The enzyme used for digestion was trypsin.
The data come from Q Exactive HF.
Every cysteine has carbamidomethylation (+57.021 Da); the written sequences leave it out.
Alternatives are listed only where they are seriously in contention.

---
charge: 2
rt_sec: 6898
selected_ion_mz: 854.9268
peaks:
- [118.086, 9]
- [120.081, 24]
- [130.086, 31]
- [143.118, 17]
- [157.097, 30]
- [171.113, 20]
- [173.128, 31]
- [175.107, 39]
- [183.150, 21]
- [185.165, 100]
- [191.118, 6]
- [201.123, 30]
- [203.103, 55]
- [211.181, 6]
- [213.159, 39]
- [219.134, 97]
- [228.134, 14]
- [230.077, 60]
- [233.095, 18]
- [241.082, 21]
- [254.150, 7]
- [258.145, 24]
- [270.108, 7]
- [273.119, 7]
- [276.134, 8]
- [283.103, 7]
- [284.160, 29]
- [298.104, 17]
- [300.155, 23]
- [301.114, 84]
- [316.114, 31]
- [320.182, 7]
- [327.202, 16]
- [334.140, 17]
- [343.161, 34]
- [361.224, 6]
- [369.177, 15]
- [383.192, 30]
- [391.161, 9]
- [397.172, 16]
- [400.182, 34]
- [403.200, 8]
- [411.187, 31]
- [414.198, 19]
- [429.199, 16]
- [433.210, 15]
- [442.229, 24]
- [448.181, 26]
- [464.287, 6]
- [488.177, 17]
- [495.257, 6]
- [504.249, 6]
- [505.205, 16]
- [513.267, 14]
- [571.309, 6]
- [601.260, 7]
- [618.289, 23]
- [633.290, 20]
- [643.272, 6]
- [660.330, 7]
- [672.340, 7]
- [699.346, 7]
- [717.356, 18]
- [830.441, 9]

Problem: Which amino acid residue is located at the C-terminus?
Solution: Valine, symbol V.

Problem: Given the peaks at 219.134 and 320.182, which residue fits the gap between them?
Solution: Here the gap is 101.048, a match for threonine (T) with its residue mass of 101.048.

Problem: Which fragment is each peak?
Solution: 118.086 is y1 +V, 219.134 is y2 +T, 320.182 is y3 +T, 213.159 is b2 +VI, 327.202 is b3 +N, 442.229 is b4 +D, 513.267 is b5 +A, 660.330 is b6 +F, 717.356 is b7 +G, 830.441 is b8 +I, 201.123 is y2-H2O, 433.210 is y4-H2O, 495.257 is b5-H2O, 699.346 is b7-H2O, 185.165 is a2, 276.134 is internal AFG, 298.104 is internal EEG-H2O, 300.155 is internal GIE, 301.114 is internal NDA, 316.114 is internal EEG, 334.140 is internal DAF, 343.161 is internal IND, 391.161 is internal DAFG, 403.200 is internal GLMT, 414.198 is internal INDA, 429.199 is internal GIEE, 448.181 is internal NDAF, 120.081 is F immonium

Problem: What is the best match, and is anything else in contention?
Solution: VINDAFGIEEGLMTTV
Probability: 0.99